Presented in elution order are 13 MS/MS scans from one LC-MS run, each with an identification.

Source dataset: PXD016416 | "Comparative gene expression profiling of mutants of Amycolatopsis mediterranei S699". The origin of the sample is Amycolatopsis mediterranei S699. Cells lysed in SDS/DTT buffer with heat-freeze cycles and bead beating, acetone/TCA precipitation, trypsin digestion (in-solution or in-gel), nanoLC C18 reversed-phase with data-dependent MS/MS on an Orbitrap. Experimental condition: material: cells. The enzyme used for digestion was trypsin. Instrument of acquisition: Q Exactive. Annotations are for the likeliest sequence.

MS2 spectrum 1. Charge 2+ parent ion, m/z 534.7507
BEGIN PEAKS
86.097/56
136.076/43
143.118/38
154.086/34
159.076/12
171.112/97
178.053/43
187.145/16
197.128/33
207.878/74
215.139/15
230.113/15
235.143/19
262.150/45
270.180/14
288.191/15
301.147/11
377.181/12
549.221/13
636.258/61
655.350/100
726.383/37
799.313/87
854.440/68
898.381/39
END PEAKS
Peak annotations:
262.150 → y(2)
377.181 → y(3)
549.221 → y(5)
636.258 → y(6)
799.313 → y(7)
898.381 → y(8)
171.112 → b(2)
270.180 → b(3)
143.118 → a(2)
136.076 → Imm-Y
Possible peptides:
#1 VAVYSGDDSR	99%
Bonds covered: 6 of 9
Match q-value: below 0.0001

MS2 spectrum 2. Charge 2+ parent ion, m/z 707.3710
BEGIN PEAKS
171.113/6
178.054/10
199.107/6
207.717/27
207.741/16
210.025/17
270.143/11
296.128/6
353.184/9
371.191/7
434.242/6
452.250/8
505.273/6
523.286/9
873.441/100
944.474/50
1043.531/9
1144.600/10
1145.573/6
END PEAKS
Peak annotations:
353.184 → y(7) 2+
873.441 → y(9)
944.474 → y(10)
1043.531 → y(11)
1144.600 → y(12)
199.107 → b(2)
270.143 → b(3)
371.191 → b(4)
452.250 → b(5)-H2O
523.286 → b(6)-H2O
171.113 → a(2)
Possible peptides:
#1 TPATVAPAASAAETR	90%
Bonds covered: 6 of 14
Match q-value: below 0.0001

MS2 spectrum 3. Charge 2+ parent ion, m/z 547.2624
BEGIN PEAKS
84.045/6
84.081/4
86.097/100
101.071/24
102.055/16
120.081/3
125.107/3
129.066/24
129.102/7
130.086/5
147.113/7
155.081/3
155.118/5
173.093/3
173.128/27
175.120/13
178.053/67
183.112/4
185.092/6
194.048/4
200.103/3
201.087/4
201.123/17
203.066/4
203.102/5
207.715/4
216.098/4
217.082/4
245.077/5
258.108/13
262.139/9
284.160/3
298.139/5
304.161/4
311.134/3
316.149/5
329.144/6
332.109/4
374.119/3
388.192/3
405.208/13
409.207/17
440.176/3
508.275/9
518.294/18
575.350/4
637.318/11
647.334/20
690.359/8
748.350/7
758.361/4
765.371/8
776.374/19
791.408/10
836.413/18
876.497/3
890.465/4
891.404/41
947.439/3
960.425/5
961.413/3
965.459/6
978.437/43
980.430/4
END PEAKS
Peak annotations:
147.113 → y(1)
262.139 → y(2)
409.207 → y(3)
508.275 → y(4)
637.318 → y(5)
765.371 → y(6)
836.413 → y(7)
965.459 → y(8)
129.066 → b(2)
258.108 → b(3)
329.144 → b(4)
129.102 → y(1)-H2O
130.086 → y(1)-NH3
748.350 → y(6)-NH3
947.439 → y(8)-H2O
311.134 → b(4)-H2O
440.176 → b(5)-NH3
101.071 → a(2)
84.045 → Imm-E-H2O
84.081 → Imm-K-NH3
102.055 → Imm-E
120.081 → Imm-F
Possible peptides:
#1 GAEAQEVFDK	99%
Bonds covered: 8 of 9
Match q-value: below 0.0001
Further peaks fit a co-eluting peptide: LSDEELTER, 2+, precursor 546.26. Ions: y(1) 175.120, b(2) 201.123, y(2) 304.161, b(3) 316.149, y(3) 405.208, y(4) 518.294, y(5) 647.334, y(6) 776.374, y(7) 891.404, y(8) 978.437

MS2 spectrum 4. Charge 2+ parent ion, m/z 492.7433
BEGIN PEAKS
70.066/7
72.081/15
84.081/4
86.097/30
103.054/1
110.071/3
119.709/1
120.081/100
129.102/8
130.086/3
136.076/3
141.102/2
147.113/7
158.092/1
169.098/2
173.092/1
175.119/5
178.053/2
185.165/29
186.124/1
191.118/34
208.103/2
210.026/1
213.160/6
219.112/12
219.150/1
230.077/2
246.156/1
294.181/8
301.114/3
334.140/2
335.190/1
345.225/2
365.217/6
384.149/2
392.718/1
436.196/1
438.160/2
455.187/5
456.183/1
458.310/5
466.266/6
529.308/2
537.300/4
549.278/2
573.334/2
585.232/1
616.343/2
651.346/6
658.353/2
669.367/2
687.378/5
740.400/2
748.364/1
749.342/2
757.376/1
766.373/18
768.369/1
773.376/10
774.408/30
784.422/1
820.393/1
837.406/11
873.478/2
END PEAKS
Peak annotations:
147.113 → y(1)
294.181 → y(2)
365.217 → y(3)
466.266 → y(4)
537.300 → y(5)
651.346 → y(6)
766.373 → y(7)
837.406 → y(8)
219.112 → b(2)
334.140 → b(3)
129.102 → y(1)-H2O
130.086 → y(1)-NH3
748.364 → y(7)-H2O
749.342 → y(7)-NH3
191.118 → a(2)
173.092 → internal AT
230.077 → internal DN
301.114 → internal ADN
84.081 → Imm-K-NH3
120.081 → Imm-F
Possible peptides:
#1 FADNATAFK	99%
Bonds covered: 8 of 8
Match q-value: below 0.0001

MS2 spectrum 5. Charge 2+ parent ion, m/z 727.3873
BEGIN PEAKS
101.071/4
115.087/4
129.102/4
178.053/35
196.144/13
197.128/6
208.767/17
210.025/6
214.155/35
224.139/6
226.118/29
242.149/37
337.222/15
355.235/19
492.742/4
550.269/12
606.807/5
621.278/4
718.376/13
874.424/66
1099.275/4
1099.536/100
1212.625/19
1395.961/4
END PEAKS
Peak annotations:
621.278 → y(5)
874.424 → y(8)
1099.536 → y(10)
550.269 → y(10) 2+
1212.625 → y(11)
606.807 → y(11) 2+
242.149 → b(2)
355.235 → b(3)
492.742 → y(9)-H2O 2+
224.139 → b(2)-H2O
337.222 → b(3)-H2O
101.071 → a(1)
214.155 → a(2)
718.376 → prec-H2O 2+
226.118 → internal PQ
Possible peptides:
#1 QILPQPGVSETER	90%
Bonds covered: 4 of 12
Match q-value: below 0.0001

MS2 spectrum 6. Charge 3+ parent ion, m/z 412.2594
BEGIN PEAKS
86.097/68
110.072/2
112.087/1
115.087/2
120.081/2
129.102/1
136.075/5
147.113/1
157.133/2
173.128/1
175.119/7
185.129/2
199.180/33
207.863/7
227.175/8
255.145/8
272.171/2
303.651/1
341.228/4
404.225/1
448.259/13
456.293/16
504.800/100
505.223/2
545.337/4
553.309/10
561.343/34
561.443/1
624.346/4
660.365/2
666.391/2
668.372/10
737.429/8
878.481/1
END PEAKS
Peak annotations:
175.119 → y(1)
272.171 → y(2)
456.293 → y(4)
668.372 → y(6)
448.259 → y(8) 2+
504.800 → y(9) 2+
561.343 → y(10) 2+
227.175 → b(2)
255.145 → y(2)-NH3
553.309 → y(5)-H2O
404.225 → y(7)-NH3 2+
878.481 → y(8)-NH3
199.180 → a(2)
157.133 → internal LA-CO
185.129 → internal LA
341.228 → internal LAR
86.097 → Imm-L/I
112.087 → Imm-R-NH3
Possible peptides:
#1 LLLARPDALPR	99%
Bonds covered: 7 of 10
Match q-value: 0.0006

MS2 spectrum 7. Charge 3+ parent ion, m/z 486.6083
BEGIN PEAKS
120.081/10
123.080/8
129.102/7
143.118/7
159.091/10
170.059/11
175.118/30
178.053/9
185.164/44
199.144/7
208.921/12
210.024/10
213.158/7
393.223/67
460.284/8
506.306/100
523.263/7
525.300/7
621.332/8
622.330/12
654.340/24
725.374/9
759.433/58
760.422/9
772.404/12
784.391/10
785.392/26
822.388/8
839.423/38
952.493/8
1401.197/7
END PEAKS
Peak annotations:
175.118 → y(1)
393.223 → y(3)
506.306 → y(4)
525.300 → b(5)
654.340 → b(6)
725.374 → b(7)
839.423 → b(8)
952.493 → b(9)
822.388 → b(8)-NH3
120.081 → Imm-F
Possible peptides:
#1 KPDIAEANILAFR	99%
Bonds covered: 7 of 12
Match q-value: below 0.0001

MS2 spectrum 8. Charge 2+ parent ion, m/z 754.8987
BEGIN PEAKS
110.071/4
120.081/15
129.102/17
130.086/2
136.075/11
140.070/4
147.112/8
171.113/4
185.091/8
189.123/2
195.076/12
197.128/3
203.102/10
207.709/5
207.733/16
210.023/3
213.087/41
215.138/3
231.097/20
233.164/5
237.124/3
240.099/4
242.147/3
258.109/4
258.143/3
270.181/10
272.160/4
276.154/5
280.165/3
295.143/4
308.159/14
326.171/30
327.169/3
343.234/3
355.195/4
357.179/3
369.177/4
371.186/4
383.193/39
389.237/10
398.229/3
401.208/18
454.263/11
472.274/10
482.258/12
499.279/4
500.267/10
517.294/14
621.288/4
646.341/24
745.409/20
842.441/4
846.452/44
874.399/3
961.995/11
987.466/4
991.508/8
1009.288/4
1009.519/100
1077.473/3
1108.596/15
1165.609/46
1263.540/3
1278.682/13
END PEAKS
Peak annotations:
147.112 → y(1)
276.154 → y(2)
389.237 → y(3)
517.294 → y(4)
646.341 → y(5)
745.409 → y(6)
846.452 → y(7)
1009.519 → y(8)
1108.596 → y(9)
1165.609 → y(10)
1278.682 → y(11)
231.097 → b(2)
401.208 → b(4)
500.267 → b(5)
129.102 → y(1)-H2O
130.086 → y(1)-NH3
258.143 → y(2)-H2O
499.279 → y(4)-H2O
991.508 → y(8)-H2O
213.087 → b(2)-H2O
326.171 → b(3)-H2O
383.193 → b(4)-H2O
482.258 → b(5)-H2O
203.102 → a(2)
472.274 → a(5)
171.113 → internal LG
197.128 → internal TL-H2O
215.138 → internal TL
240.099 → internal EQ-H2O
242.147 → internal QL
258.109 → internal EQ
270.181 → internal LGV
272.160 → internal TLG
357.179 → internal VEQ
136.075 → Imm-Y
Possible peptides:
#1 ETLGVYTVEQLEK	99%
Bonds covered: 11 of 12
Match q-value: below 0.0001

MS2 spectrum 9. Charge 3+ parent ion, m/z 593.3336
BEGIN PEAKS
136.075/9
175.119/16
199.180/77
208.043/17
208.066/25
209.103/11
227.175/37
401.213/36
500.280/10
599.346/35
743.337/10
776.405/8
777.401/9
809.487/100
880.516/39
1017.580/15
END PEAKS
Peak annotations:
175.119 → y(1)
401.213 → y(3)
500.280 → y(4)
599.346 → y(5)
809.487 → y(7)
880.516 → y(8)
1017.580 → y(9)
776.405 → y(13) 2+
227.175 → b(2)
199.180 → a(2)
209.103 → internal HA
136.075 → Imm-Y
Possible peptides:
#1 LLEYLEHAPLVVPER	99%
Bonds covered: 8 of 14
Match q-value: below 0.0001

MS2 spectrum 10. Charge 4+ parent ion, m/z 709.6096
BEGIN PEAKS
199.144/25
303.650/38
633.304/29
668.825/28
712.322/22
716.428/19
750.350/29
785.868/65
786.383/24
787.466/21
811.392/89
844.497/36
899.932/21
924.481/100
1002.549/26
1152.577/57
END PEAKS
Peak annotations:
633.304 → y(11) 2+
668.825 → y(12) 2+
750.350 → y(13) 2+
785.868 → y(14) 2+
899.932 → y(16) 2+
712.322 → b(6)
811.392 → b(7)
924.481 → b(8)
1152.577 → b(10)
Possible peptides:
#1 DLRPDDVLIDIAYAGIC[+57.0215]HSDLHQAK	90%
Bonds covered: 9 of 24
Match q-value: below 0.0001

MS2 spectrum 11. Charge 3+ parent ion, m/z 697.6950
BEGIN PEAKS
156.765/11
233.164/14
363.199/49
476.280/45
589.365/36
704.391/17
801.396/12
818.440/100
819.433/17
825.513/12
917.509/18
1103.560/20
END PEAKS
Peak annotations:
363.199 → y(3)
476.280 → y(4)
589.365 → y(5)
704.391 → y(6)
818.440 → y(7)
917.509 → y(8)
1103.560 → y(10)
801.396 → y(7)-NH3
233.164 → a(2)
Possible peptides:
#1 FLGLGTQEAADAVNDLITSR	90%
Bonds covered: 7 of 19
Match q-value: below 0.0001

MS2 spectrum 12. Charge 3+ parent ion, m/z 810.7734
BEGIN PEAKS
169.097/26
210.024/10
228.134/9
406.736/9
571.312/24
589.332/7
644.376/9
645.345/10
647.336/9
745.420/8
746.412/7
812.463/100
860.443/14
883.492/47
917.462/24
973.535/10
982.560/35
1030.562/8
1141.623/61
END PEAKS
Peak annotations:
644.376 → y(6)
812.463 → y(8)
406.736 → y(8) 2+
883.492 → y(9)
982.560 → y(10)
228.134 → b(2)
745.420 → b(7)
169.097 → internal AP
Possible peptides:
#1 LNASFIVPSVFDSAVAPAVAEAVR	90%
Bonds covered: 6 of 23
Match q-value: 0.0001
Further peaks fit a co-eluting peptide: LYQLAAAGELLFPAINVNDAVTK, 3+, precursor 811.11. Ions: b(5) 589.332, y(6) 647.336, y(8) 860.443, y(9) 973.535, b(10) 1030.562, y(11) 1141.623

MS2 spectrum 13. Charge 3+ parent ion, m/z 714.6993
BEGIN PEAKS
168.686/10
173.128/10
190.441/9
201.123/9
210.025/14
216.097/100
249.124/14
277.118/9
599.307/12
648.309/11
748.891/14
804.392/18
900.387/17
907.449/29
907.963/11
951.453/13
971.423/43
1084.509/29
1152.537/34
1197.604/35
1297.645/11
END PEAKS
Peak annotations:
648.309 → y(5)
900.387 → y(7)
971.423 → y(8)
1084.509 → y(9)
1197.604 → y(10)
599.307 → y(10) 2+
748.891 → y(13) 2+
907.449 → y(16) 2+
216.097 → b(2)
173.128 → internal TV-CO
201.123 → internal TV
Possible peptides:
#1 TNITDTTVVLIAHDGEWTR	90%
Bonds covered: 8 of 18
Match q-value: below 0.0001